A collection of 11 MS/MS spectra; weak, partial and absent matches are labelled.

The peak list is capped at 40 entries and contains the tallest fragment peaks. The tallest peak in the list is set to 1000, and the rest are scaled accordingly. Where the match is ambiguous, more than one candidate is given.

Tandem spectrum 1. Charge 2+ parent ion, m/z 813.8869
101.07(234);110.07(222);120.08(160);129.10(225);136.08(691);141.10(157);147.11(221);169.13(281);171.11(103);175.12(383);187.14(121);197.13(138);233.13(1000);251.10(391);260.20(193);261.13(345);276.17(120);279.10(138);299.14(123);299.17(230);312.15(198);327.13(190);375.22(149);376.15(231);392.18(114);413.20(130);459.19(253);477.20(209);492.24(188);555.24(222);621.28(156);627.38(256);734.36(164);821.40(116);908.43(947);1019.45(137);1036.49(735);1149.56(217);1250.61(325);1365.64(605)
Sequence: M[Oxidation]IDTLQSSLESETR with an M+1 precursor (99%)
Marked peaks:
101.07(234) = Imm-Q;110.07(222) = unknown;120.08(160) = unknown;129.10(225) = unknown;136.08(691) = unknown;141.10(157) = unknown;147.11(221) = unknown;169.13(281) = unknown;171.11(103) = unknown;175.12(383) = y1;187.14(121) = unknown;197.13(138) = b2-64;233.13(1000) = a2;251.10(391) = unknown;260.20(193) = unknown;261.13(345) = b2;276.17(120) = y2;279.10(138) = unknown;299.14(123) = unknown;299.17(230) = unknown;312.15(198) = b3-64;327.13(190) = unknown;375.22(149) = unknown;376.15(231) = b3;392.18(114) = unknown;413.20(130) = b4-64;459.19(253) = b4-18;477.20(209) = b4;492.24(188) = y4;555.24(222) = unknown;621.28(156) = y5;627.38(256) = unknown;734.36(164) = y6;821.40(116) = y7;908.43(947) = y8;1019.45(137) = y9-17;1036.49(735) = y9;1149.56(217) = y10;1250.61(325) = y11;1365.64(605) = y12

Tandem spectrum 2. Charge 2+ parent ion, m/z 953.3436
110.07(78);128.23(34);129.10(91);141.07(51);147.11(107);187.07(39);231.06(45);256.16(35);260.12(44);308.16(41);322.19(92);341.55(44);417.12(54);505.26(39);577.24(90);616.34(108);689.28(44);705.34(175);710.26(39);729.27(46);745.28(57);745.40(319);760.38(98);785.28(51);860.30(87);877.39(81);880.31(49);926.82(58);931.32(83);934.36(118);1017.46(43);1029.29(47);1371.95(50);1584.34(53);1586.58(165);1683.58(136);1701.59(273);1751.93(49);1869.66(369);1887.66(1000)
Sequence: ADDDASATEDGDKKEDGE and a calcium ion in place of two protons (+37.947 Da), position not fixed by the fragments (40%)
Marked peaks:
110.07(78) = unknown;128.23(34) = unknown;129.10(91) = unknown;141.07(51) = unknown;147.11(107) = unknown;187.07(39) = b2;231.06(45) = unknown;256.16(35) = unknown;260.12(44) = int. SAT;308.16(41) = unknown;322.19(92) = unknown;341.55(44) = unknown;417.12(54) = b4;505.26(39) = unknown;577.24(90) = y5;616.34(108) = unknown;689.28(44) = unknown;705.34(175) = y6;710.26(39) = unknown;729.27(46) = b14(2+);745.28(57) = y14(2+);745.40(319) = unknown;760.38(98) = unknown;785.28(51) = b15-17(2+);860.30(87) = y16(2+);877.39(81) = y8;880.31(49) = unknown;926.82(58) = unknown;931.32(83) = unknown;934.36(118) = unknown;1017.46(43) = unknown;1029.29(47) = b10;1371.95(50) = unknown;1584.34(53) = unknown;1586.58(165) = b15;1683.58(136) = b16-18;1701.59(273) = b16;1751.93(49) = unknown;1869.66(369) = unknown;1887.66(1000) = unknown

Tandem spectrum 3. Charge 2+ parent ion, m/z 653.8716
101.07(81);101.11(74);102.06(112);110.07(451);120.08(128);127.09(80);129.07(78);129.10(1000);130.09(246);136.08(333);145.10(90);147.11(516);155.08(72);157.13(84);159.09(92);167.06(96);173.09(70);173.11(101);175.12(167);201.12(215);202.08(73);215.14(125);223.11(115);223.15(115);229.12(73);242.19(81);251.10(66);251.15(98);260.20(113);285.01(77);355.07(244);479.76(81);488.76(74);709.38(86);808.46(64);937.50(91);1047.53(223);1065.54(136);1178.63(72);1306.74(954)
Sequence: KLQEVYNTAIK (99%)
Marked peaks:
101.07(81) = Imm-Q;101.11(74) = a1;102.06(112) = Imm-E;110.07(451) = unknown;120.08(128) = unknown;127.09(80) = unknown;129.07(78) = unknown;129.10(1000) = y1-18;130.09(246) = y1-17;136.08(333) = Imm-Y;145.10(90) = unknown;147.11(516) = y1;155.08(72) = unknown;157.13(84) = unknown;159.09(92) = unknown;167.06(96) = unknown;173.09(70) = unknown;173.11(101) = unknown;175.12(167) = unknown;201.12(215) = unknown;202.08(73) = unknown;215.14(125) = unknown;223.11(115) = unknown;223.15(115) = unknown;229.12(73) = unknown;242.19(81) = b2;251.10(66) = unknown;251.15(98) = unknown;260.20(113) = y2;285.01(77) = unknown;355.07(244) = unknown;479.76(81) = b8-18(2+);488.76(74) = b8(2+);709.38(86) = y6;808.46(64) = y7;937.50(91) = y8;1047.53(223) = b9;1065.54(136) = y9;1178.63(72) = y10;1306.74(954) = unknown

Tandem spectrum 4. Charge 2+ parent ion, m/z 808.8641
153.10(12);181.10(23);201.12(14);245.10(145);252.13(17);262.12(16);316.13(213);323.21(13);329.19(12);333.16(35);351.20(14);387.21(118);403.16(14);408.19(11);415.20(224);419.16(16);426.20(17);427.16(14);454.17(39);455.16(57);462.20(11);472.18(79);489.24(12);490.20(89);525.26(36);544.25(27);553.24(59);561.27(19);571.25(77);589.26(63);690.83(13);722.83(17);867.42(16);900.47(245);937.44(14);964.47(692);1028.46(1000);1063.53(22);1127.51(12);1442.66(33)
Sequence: none found

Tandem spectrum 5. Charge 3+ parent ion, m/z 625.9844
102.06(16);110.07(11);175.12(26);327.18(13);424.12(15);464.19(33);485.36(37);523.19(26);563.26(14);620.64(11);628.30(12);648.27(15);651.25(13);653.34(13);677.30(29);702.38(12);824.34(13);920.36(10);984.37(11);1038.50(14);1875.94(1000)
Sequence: RGPRGEP[Oxidation]GSAGPLGPP[Oxidation]GER (35%)
Marked peaks:
102.06(16) = Imm-E;110.07(11) = unknown;175.12(26) = y1;327.18(13) = b6(2+);424.12(15) = unknown;464.19(33) = unknown;485.36(37) = unknown;523.19(26) = unknown;563.26(14) = unknown;620.64(11) = unknown;628.30(12) = y6;648.27(15) = unknown;651.25(13) = unknown;653.34(13) = b6;677.30(29) = unknown;702.38(12) = unknown;824.34(13) = unknown;920.36(10) = unknown;984.37(11) = unknown;1038.50(14) = b11;1875.94(1000) = parent

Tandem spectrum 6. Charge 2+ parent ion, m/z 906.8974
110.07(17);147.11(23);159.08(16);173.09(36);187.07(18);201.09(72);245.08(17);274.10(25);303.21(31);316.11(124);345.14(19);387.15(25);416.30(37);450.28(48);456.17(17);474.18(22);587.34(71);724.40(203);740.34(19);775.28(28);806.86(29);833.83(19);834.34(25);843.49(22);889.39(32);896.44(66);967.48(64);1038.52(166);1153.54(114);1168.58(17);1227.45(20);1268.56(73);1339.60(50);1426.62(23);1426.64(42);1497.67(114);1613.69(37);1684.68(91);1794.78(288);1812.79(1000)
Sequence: AEDASADDAAGDHHFRK (99%)
Marked peaks:
110.07(17) = Imm-H;147.11(23) = y1;159.08(16) = int. AS;173.09(36) = a2;187.07(18) = int. DA;201.09(72) = b2;245.08(17) = int. ED;274.10(25) = int. DAS;303.21(31) = y2;316.11(124) = b3;345.14(19) = unknown;387.15(25) = b4;416.30(37) = unknown;450.28(48) = y3;456.17(17) = b5-18;474.18(22) = b5;587.34(71) = y4;724.40(203) = y5;740.34(19) = y14-18(2+);775.28(28) = b8;806.86(29) = y15(2+);833.83(19) = b16(2+);834.34(25) = unknown;843.49(22) = unknown;889.39(32) = unknown;896.44(66) = y7;967.48(64) = y8;1038.52(166) = y9;1153.54(114) = y10;1168.58(17) = unknown;1227.45(20) = unknown;1268.56(73) = y11;1339.60(50) = y12;1426.62(23) = unknown;1426.64(42) = y13;1497.67(114) = y14;1613.69(37) = unknown;1684.68(91) = unknown;1794.78(288) = unknown;1812.79(1000) = parent

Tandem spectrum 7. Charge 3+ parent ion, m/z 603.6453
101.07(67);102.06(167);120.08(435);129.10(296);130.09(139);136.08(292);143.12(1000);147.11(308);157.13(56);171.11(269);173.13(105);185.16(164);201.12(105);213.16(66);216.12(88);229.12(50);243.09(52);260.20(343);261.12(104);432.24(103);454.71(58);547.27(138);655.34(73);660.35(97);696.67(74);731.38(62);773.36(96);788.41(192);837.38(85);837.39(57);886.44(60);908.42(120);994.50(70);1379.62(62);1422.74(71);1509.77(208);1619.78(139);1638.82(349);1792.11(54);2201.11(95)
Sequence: GIESLSVEALGALDGDLK and a sodium ion in place of a proton (+21.982 Da), position not fixed by the fragments (90%)
Marked peaks:
101.07(67) = unknown;102.06(167) = Imm-E;120.08(435) = unknown;129.10(296) = y1-18;130.09(139) = y1-17;136.08(292) = unknown;143.12(1000) = a2;147.11(308) = y1;157.13(56) = unknown;171.11(269) = b2;173.13(105) = int. SL-28;185.16(164) = unknown;201.12(105) = int. SL;213.16(66) = unknown;216.12(88) = unknown;229.12(50) = int. LD;243.09(52) = unknown;260.20(343) = y2;261.12(104) = unknown;432.24(103) = y4;454.71(58) = unknown;547.27(138) = y5;655.34(73) = unknown;660.35(97) = y6;696.67(74) = unknown;731.38(62) = y7;773.36(96) = unknown;788.41(192) = y8;837.38(85) = unknown;837.39(57) = b8;886.44(60) = unknown;908.42(120) = b9;994.50(70) = unknown;1379.62(62) = unknown;1422.74(71) = y14;1509.77(208) = y15;1619.78(139) = unknown;1638.82(349) = y16;1792.11(54) = unknown;2201.11(95) = unknown

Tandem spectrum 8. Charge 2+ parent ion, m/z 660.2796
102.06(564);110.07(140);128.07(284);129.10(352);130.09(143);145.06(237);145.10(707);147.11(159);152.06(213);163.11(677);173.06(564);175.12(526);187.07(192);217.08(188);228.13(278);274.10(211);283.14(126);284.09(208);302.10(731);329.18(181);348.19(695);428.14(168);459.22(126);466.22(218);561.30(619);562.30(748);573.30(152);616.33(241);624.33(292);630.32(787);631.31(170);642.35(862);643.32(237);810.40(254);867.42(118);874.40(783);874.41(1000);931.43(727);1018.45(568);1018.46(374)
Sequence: unassigned

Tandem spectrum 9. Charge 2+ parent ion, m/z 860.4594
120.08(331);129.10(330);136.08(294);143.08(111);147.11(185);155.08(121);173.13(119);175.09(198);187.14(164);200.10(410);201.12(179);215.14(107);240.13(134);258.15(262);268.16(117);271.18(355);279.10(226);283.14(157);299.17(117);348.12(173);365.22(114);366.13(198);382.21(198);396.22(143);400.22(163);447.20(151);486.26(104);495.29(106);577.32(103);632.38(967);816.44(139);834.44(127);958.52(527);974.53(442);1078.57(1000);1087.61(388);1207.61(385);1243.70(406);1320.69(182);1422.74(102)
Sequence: AAGVTIEPFW[Oxidation]PGLFAK (70%)
Marked peaks:
120.08(331) = Imm-F;129.10(330) = y1-18;136.08(294) = unknown;143.08(111) = b2;147.11(185) = y1;155.08(121) = int. PG;173.13(119) = unknown;175.09(198) = unknown;187.14(164) = int. TI-28;200.10(410) = b3;201.12(179) = y2-17;215.14(107) = int. TI;240.13(134) = int. GVT-18;258.15(262) = int. GVT;268.16(117) = int. PGL;271.18(355) = a4;279.10(226) = unknown;283.14(157) = unknown;299.17(117) = b4;348.12(173) = unknown;365.22(114) = y3;366.13(198) = unknown;382.21(198) = b5-18;396.22(143) = unknown;400.22(163) = b5;447.20(151) = int. PFW[Oxidation];486.26(104) = unknown;495.29(106) = b6-18;577.32(103) = unknown;632.38(967) = y6;816.44(139) = unknown;834.44(127) = unknown;958.52(527) = unknown;974.53(442) = unknown;1078.57(1000) = y9;1087.61(388) = unknown;1207.61(385) = y10;1243.70(406) = unknown;1320.69(182) = y11;1422.74(102) = unknown

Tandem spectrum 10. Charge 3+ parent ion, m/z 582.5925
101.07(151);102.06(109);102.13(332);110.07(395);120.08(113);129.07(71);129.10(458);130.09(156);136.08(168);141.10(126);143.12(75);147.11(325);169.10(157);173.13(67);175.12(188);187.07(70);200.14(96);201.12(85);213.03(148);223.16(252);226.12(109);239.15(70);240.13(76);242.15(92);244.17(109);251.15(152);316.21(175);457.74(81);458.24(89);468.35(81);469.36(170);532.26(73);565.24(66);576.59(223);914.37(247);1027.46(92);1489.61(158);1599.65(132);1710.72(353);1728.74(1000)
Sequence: QKYEEGQAELEGAQK plus a calcium ion in place of two protons (+37.947 Da), site not determined (40%)
Marked peaks:
101.07(151) = a1;102.06(109) = Imm-E;102.13(332) = unknown;110.07(395) = unknown;120.08(113) = b2-18(2+);129.07(71) = unknown;129.10(458) = y1-18;130.09(156) = y1-17;136.08(168) = Imm-Y;141.10(126) = unknown;143.12(75) = unknown;147.11(325) = y1;169.10(157) = unknown;173.13(67) = unknown;175.12(188) = unknown;187.07(70) = unknown;200.14(96) = unknown;201.12(85) = unknown;213.03(148) = unknown;223.16(252) = unknown;226.12(109) = unknown;239.15(70) = b2-18;240.13(76) = b2-17;242.15(92) = unknown;244.17(109) = unknown;251.15(152) = unknown;316.21(175) = unknown;457.74(81) = unknown;458.24(89) = unknown;468.35(81) = unknown;469.36(170) = unknown;532.26(73) = unknown;565.24(66) = unknown;576.59(223) = parent-18(3+);914.37(247) = unknown;1027.46(92) = unknown;1489.61(158) = y13;1599.65(132) = b14;1710.72(353) = unknown;1728.74(1000) = unknown

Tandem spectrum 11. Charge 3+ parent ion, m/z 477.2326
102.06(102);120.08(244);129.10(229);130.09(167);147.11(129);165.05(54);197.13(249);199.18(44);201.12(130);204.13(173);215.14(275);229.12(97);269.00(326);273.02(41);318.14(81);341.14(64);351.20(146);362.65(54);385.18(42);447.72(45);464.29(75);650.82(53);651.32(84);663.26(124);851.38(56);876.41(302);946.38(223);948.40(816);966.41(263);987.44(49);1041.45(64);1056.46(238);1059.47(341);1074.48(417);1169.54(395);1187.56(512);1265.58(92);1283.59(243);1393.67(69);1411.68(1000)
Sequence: ELLSAELGDIFGK, carrying a calcium ion in place of two protons (+37.947 Da) at an undetermined site (90%)
Marked peaks:
102.06(102) = a1;120.08(244) = Imm-F;129.10(229) = y1-18;130.09(167) = y1-17;147.11(129) = y1;165.05(54) = unknown;197.13(249) = unknown;199.18(44) = unknown;201.12(130) = int. LS;204.13(173) = y2;215.14(275) = a2;229.12(97) = int. DI;269.00(326) = unknown;273.02(41) = unknown;318.14(81) = unknown;341.14(64) = unknown;351.20(146) = y3;362.65(54) = unknown;385.18(42) = unknown;447.72(45) = unknown;464.29(75) = y4;650.82(53) = y12(2+);651.32(84) = unknown;663.26(124) = b6-18;851.38(56) = b8;876.41(302) = unknown;946.38(223) = unknown;948.40(816) = b9-18;966.41(263) = b9;987.44(49) = y9;1041.45(64) = unknown;1056.46(238) = y10-18;1059.47(341) = unknown;1074.48(417) = y10;1169.54(395) = y11-18;1187.56(512) = y11;1265.58(92) = b12-18;1283.59(243) = b12;1393.67(69) = unknown;1411.68(1000) = unknown

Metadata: The analysed material came from Danio rerio. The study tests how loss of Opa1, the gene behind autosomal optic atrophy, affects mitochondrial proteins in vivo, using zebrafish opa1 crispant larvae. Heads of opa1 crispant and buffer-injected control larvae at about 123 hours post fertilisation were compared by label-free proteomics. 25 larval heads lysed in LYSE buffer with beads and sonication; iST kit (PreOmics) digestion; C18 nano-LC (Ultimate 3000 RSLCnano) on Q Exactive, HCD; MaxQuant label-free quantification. Protein cleavage by trypsin. Note that the instrument was Q Exactive. Charge deconvolution was applied to those fragments whose charge was readable.